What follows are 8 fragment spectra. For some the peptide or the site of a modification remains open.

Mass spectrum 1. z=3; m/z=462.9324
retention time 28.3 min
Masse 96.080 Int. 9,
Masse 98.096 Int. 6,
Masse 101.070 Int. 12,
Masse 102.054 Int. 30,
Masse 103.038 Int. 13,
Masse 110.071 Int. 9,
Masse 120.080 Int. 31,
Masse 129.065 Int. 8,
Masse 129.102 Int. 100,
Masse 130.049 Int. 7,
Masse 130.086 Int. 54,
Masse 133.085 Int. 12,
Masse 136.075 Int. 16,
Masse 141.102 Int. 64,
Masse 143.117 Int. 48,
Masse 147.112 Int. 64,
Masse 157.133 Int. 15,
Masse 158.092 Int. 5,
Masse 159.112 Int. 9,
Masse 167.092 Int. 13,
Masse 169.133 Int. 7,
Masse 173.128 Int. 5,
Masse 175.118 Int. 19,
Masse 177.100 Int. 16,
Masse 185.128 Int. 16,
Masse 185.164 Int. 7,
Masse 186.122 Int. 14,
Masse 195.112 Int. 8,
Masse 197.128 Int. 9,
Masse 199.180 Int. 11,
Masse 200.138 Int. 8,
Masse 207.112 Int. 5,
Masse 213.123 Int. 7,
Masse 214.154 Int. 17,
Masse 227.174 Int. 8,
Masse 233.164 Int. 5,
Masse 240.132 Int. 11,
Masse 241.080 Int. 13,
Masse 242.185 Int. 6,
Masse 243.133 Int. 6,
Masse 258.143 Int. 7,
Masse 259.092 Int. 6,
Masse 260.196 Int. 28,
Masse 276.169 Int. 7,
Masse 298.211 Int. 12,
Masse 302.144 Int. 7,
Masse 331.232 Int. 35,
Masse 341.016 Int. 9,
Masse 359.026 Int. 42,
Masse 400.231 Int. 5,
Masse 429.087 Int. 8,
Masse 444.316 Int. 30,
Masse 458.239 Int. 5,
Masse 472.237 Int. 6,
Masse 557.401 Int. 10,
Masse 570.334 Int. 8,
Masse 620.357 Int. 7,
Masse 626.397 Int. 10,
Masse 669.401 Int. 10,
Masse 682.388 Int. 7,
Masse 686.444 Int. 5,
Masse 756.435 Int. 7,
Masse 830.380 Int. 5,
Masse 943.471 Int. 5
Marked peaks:
y1-H2O: 129.102
y1: 147.112
y1-NH3: 130.086
y3: 331.232
E immonium: 102.054
y4: 444.316
y2: 260.196
b1: 186.122
int LIA: 298.211
y5: 557.401
b7++: 472.237
y2-H2O: 242.185
y6: 686.444
b7: 943.471
b6: 830.380
Candidate: [Carbamidomethyl]-KKEEEELIALK
Certainty: 60%
Other contenders: K[Carbamidomethyl]KEEEELIALK [5%]; other [35%]

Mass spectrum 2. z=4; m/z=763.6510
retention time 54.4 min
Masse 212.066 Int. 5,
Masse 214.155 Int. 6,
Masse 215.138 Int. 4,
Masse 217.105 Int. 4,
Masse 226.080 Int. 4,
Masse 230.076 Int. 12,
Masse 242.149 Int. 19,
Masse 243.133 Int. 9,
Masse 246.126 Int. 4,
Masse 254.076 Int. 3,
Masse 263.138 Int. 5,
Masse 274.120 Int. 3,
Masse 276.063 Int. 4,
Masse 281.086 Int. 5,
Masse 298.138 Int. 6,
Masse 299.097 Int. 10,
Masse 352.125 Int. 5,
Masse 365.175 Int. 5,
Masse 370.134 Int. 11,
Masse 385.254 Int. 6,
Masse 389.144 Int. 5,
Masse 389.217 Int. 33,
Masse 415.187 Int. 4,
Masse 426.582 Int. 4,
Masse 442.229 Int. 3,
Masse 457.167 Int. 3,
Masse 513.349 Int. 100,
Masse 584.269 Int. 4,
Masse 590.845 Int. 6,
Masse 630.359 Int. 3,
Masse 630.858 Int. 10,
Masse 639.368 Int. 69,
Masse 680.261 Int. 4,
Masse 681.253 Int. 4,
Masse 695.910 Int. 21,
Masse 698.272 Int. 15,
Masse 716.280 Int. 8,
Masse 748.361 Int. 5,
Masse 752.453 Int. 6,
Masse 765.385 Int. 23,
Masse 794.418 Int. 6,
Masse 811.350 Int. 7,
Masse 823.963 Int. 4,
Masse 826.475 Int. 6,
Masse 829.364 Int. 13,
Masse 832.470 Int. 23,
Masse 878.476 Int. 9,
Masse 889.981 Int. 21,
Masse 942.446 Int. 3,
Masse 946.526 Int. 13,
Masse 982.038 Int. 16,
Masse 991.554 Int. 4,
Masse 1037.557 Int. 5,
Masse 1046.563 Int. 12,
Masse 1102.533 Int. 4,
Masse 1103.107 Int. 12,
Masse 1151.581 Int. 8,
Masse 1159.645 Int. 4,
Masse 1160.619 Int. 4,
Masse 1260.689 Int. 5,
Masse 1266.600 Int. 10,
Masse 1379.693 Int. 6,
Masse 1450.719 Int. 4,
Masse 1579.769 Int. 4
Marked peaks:
y4: 513.349
y11++: 639.368
y14++: 832.470
y12++: 695.910
y15++: 889.981
y17++: 982.038
b9-H2O: 829.364
y16++: 946.526
y18++: 1046.563
b2: 230.076
y19++: 1103.107
b4-H2O: 370.134
b3-H2O: 299.097
y11-NH3++: 630.858
int LE: 243.133
b8-H2O: 716.280
y13++: 752.453
y3: 385.254
y7: 826.475
y10++: 590.845
b2-H2O: 212.066
y18-H2O++: 1037.557
y22++: 1260.689
int C[Carbamidomethyl]I-CO: 246.126
y20++: 1159.645
int DC[Carbamidomethyl]: 276.063
y11+++: 426.582
int TL: 215.138
int C[Carbamidomethyl]I: 274.120
int PTDK: 442.229
y11-H2O++: 630.359
b5-H2O: 457.167
b10-H2O: 942.446
Candidate: [Carbamidomethyl]-DGSASGTTLLEALDC[Carbamidomethyl]ILPPTRPTDKPLR
Certainty: 60%
Other contenders: D[Carbamidomethyl]GSASGTTLLEALDC[Carbamidomethyl]ILPPTRPTDKPLR [10%]; other [30%]

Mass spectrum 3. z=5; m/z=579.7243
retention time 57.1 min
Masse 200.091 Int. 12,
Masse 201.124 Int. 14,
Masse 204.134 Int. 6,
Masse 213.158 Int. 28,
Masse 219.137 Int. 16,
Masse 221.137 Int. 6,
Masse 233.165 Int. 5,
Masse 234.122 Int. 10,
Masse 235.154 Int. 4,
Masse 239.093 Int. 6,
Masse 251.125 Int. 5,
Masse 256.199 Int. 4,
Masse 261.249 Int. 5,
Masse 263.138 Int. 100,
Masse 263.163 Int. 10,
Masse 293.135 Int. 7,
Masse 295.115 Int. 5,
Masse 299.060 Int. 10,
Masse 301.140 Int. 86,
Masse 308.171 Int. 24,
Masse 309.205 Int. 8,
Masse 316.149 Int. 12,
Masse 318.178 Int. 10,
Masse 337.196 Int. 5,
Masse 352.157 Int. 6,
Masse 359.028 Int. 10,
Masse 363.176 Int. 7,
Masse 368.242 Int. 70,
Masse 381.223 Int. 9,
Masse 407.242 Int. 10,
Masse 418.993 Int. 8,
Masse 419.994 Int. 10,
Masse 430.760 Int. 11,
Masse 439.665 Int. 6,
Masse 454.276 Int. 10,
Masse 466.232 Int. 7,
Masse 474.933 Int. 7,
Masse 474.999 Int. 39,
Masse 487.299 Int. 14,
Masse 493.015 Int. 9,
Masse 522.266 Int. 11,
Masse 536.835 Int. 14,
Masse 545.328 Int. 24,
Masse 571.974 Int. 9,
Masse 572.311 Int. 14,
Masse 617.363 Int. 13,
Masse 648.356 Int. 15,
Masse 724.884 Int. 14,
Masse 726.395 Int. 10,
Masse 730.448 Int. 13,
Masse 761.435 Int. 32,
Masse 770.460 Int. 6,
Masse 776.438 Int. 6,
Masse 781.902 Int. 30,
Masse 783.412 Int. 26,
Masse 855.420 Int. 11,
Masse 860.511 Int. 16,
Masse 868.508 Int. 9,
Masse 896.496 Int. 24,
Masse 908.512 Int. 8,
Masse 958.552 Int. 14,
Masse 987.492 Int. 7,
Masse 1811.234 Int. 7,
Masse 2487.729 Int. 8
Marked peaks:
y7: 761.435
b13++: 781.902
b2: 308.171
y8: 860.511
y6: 648.356
y9++: 487.299
y10++: 536.835
b12++: 724.884
b4: 522.266
y8++: 430.760
b14++: 855.420
b3: 407.242
y4: 454.276
y7++: 381.223
y2: 204.134
Candidate: [Carbamidomethyl]-LHVDPENFRLLGNM[Oxidation]IVIVLGHHLGK
Certainty: 60%
Other contenders: LH[Carbamidomethyl]VDPENFRLLGNM[Oxidation]IVIVLGHHLGK [10%]; other [30%]

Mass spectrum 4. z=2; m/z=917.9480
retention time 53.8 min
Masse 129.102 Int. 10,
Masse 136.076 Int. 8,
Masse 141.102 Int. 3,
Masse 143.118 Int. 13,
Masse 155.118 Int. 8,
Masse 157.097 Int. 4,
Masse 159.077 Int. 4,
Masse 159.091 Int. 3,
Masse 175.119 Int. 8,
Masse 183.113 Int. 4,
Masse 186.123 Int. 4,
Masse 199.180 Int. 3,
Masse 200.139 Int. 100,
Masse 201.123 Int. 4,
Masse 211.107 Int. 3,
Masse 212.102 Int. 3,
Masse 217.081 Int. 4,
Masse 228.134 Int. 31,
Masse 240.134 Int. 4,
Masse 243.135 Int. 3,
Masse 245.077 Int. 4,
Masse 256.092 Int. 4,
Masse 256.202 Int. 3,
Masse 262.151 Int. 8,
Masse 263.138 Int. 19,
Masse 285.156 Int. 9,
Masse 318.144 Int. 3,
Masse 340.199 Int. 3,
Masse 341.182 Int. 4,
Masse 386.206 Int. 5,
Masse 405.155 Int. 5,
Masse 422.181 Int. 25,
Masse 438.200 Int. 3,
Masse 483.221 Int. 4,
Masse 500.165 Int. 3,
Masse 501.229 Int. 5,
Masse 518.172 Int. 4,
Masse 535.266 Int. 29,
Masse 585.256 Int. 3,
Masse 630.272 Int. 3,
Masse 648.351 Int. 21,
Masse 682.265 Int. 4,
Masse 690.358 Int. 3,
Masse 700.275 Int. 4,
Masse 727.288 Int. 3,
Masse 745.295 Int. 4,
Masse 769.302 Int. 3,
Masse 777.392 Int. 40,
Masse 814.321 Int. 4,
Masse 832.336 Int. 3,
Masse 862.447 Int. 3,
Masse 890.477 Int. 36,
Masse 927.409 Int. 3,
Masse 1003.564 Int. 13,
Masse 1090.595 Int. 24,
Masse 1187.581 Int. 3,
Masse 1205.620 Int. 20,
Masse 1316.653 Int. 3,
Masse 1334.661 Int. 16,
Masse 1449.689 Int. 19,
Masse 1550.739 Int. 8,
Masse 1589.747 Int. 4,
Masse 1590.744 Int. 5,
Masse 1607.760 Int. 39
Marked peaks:
a2: 200.139
y6: 777.392
y14: 1607.760
y7: 890.477
b2: 228.134
y4: 535.266
y3: 422.181
y9: 1090.595
y5: 648.351
y10: 1205.620
y12: 1449.689
y11: 1334.661
y8: 1003.564
b3: 285.156
y2: 262.151
y1: 175.119
y13: 1550.739
y14-NH3: 1590.744
b5: 501.229
y3-NH3: 405.155
b4: 386.206
b7: 745.295
b8-H2O: 814.321
y14-H2O: 1589.747
int GT: 159.077
int DE: 245.077
int SL-H2O: 183.113
int SL: 201.123
b5-H2O: 483.221
int TD: 217.081
y11-H2O: 1316.653
b6: 630.272
b8: 832.336
b9-H2O: 927.409
int IE: 243.135
b7-H2O: 727.288
Candidate: [Carbamidomethyl]-GLGTDEDSLIEIIC[Carbamidomethyl]SR
Certainty: 60%
Other contenders: other [40%]

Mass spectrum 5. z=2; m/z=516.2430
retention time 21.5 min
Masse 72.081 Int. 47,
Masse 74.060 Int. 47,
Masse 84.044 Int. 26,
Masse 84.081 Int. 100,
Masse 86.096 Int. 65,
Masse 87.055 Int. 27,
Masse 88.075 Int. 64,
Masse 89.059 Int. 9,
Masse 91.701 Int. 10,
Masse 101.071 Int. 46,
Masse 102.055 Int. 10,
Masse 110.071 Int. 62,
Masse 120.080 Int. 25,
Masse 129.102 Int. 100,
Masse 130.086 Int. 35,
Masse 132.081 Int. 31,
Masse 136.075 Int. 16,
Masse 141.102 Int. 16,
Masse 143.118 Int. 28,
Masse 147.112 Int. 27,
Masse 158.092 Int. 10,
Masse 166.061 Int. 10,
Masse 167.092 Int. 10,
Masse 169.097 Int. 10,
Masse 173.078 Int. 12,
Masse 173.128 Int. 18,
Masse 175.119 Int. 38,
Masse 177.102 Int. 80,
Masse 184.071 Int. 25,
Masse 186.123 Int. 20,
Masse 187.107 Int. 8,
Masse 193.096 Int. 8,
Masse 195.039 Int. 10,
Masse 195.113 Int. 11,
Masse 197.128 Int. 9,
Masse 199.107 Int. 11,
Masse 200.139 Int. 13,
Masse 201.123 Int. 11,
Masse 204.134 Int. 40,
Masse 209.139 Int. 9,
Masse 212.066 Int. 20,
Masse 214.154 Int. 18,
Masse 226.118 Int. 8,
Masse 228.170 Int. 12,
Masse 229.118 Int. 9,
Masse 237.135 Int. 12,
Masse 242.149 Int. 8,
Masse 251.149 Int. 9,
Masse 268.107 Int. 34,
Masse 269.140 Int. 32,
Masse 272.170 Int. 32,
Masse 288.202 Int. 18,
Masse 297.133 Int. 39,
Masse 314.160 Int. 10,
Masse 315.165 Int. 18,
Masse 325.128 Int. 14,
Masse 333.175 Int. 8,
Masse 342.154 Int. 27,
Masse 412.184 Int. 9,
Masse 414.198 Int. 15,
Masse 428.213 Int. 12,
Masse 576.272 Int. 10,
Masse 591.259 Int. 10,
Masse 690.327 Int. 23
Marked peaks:
y1-H2O: 129.102
K-NH3 immonium: 84.081
a1: 177.102
H immonium: 110.071
V immonium: 72.081
y2: 204.134
y1-NH3: 130.086
y1: 147.112
b2: 342.154
E-H2O immonium: 84.044
F immonium: 120.080
y6: 690.327
y2-H2O: 186.123
y3-H2O: 315.165
y7++: 414.198
y5: 591.259
a2: 314.160
E immonium: 102.055
y2-NH3: 187.107
y3: 333.175
Candidate: [Carbamidomethyl]-FHVEEEGK
Certainty: 70%
Other contenders: other [30%]

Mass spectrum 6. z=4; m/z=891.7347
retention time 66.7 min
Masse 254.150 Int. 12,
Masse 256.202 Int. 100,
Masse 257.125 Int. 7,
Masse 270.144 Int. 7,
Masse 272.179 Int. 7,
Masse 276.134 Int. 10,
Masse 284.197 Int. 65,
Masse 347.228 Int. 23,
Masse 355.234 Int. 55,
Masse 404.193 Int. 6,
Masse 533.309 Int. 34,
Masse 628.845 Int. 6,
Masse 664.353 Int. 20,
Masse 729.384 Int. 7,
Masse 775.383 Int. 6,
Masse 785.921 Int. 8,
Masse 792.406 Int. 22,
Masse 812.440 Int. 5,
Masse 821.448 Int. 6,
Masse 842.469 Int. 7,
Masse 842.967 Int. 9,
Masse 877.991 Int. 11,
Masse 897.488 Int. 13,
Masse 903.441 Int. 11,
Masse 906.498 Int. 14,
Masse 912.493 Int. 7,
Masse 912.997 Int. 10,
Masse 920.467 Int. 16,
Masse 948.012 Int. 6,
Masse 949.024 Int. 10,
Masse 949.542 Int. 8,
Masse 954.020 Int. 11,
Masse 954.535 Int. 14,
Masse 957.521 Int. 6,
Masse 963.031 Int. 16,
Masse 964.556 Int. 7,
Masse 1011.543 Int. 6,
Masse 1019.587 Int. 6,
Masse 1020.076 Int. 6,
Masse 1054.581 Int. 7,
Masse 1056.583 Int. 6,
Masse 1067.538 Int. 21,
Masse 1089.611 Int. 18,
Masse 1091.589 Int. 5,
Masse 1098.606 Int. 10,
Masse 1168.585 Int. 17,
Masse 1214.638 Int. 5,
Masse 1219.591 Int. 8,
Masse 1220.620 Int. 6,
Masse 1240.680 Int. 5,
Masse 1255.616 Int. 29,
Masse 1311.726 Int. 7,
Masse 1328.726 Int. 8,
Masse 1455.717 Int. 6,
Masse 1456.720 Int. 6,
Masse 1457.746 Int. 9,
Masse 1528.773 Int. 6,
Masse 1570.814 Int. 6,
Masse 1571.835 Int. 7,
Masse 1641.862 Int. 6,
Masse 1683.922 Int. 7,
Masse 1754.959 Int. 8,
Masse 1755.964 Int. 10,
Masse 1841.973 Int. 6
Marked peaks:
a2: 256.202
b2: 284.197
b3: 355.234
y4: 533.309
y10: 1255.616
y3: 347.228
y6: 792.406
y8: 1067.538
y5: 664.353
b20-H2O++: 1089.611
y9: 1168.585
y7: 920.467
b17++: 963.031
b17-NH3++: 954.535
b16++: 906.498
b16-H2O++: 897.488
b17-H2O++: 954.020
y7-NH3: 903.441
b20++: 1098.606
int FQ: 276.134
int QQ: 257.125
b11: 1311.726
b18++: 1019.587
y6-NH3: 775.383
y12 13C: 1456.720
y12: 1455.717
int FQQ: 404.193
b23-NH3++: 1240.680
Candidate: [Carbamidomethyl]-IIAPPERKYSVWIGGSILASLSTFQQMWISK
Certainty: 75%
Other contenders: other [25%]

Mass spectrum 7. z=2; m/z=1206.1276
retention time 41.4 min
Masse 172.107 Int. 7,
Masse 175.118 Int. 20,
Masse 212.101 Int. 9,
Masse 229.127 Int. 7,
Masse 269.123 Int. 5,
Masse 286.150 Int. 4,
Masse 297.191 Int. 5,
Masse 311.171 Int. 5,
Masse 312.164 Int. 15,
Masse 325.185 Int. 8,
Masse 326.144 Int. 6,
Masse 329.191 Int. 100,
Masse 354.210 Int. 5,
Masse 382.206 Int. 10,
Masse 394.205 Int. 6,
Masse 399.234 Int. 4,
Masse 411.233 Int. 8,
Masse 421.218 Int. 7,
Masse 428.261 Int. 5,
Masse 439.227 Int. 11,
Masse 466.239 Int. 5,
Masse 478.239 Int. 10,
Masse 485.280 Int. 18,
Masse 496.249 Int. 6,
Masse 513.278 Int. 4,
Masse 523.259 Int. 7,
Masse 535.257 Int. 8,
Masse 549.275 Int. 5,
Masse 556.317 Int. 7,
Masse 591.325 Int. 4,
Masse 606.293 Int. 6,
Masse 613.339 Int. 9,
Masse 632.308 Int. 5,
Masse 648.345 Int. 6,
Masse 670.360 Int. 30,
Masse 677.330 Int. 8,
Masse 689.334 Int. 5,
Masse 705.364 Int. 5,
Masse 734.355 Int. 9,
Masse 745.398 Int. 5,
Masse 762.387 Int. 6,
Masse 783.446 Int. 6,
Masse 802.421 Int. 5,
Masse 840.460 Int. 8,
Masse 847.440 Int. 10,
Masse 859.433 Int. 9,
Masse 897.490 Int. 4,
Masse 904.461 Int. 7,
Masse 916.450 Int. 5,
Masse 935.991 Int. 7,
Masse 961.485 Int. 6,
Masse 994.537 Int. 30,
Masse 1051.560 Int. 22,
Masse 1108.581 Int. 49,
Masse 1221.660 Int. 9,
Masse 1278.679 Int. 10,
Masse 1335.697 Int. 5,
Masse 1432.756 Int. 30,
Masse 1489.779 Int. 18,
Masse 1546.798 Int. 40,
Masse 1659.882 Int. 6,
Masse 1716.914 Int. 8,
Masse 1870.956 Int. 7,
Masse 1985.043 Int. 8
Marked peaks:
y3: 329.191
y14: 1108.581
y20: 1546.798
y8: 670.360
y18: 1432.756
y12: 994.537
y13: 1051.560
y1: 175.118
y19: 1489.779
y5: 485.280
y3-NH3: 312.164
int PGGLGG: 439.227
b12-H2O: 847.440
y16: 1278.679
int PGGLG: 382.206
y7: 613.339
int GGP: 212.101
b11-H2O: 734.355
y15: 1221.660
y22: 1716.914
b10-H2O: 677.330
int LGGP: 325.185
y10: 840.460
y4-NH3: 411.233
b8-H2O: 523.259
y6: 556.317
y24: 1870.956
b13-H2O: 904.461
a3: 172.107
y24++: 935.991
y21: 1659.882
b14-H2O: 961.485
y9: 783.446
y4: 428.261
y17: 1335.697
b7-H2O: 466.239
int GGPG: 269.123
int GVPG: 311.171
y19++: 745.398
y11: 897.490
Candidate: GAAGGLGGPGGLGGPGGLGGPGGLGGAGVPGR
Certainty: 99%
Other contenders: none in contention
Modifications: none | Calculated monoisotopic mass: 2410.2466 Da | Matched intensity: 80% | Backbone bonds with an ion: 22 of 31 | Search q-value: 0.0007

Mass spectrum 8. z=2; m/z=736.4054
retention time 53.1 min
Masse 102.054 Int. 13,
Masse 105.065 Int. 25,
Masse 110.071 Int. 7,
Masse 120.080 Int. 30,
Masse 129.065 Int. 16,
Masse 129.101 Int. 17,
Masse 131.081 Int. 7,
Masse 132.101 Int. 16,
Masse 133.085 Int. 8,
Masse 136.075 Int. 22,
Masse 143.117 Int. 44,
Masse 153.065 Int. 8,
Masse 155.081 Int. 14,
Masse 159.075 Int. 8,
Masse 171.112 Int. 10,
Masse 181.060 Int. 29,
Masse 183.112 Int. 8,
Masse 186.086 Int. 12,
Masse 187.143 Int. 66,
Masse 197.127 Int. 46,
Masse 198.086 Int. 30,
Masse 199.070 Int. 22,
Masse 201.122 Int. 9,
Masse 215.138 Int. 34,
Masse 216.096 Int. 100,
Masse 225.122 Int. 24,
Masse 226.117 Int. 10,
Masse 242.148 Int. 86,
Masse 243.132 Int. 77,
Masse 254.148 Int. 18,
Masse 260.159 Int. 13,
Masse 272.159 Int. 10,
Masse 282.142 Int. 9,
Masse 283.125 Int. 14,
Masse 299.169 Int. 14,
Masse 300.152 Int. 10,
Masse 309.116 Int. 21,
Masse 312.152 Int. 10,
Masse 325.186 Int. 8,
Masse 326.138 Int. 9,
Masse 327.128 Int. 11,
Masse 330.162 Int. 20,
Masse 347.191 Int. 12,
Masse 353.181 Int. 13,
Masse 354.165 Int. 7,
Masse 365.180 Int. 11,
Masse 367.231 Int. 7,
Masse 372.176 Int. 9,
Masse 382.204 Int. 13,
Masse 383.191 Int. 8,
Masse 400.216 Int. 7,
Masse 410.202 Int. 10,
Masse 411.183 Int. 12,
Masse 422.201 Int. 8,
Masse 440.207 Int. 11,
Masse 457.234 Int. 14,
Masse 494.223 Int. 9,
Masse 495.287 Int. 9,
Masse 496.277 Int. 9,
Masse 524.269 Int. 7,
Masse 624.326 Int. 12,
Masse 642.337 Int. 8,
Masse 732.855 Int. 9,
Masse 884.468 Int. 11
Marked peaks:
y2-H2O: 242.148
y2-NH3: 243.132
a2: 187.143
b2-H2O: 197.127
b2: 215.138
y3-NH3: 330.162
y1: 132.101
y4-H2O: 457.234
int LQG: 299.169
E immonium: 102.054
y2: 260.159
b4-H2O: 382.204
b6-H2O: 624.326
y3: 347.191
b8: 884.468
int GLE: 300.152
b5-NH3: 496.277
int GLE-H2O: 282.142
int EIE: 372.176
b5-H2O: 495.287
b6: 642.337
b4-NH3: 383.191
b3-H2O: 325.186
b4: 400.216
int EIE-H2O: 354.165
Candidate: TLQGLEIELQSQL
Certainty: 65%
Other contenders: TIQGLEIELQSQL [30%]

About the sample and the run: The protease here was trypsin. Fragmentation used: HCD.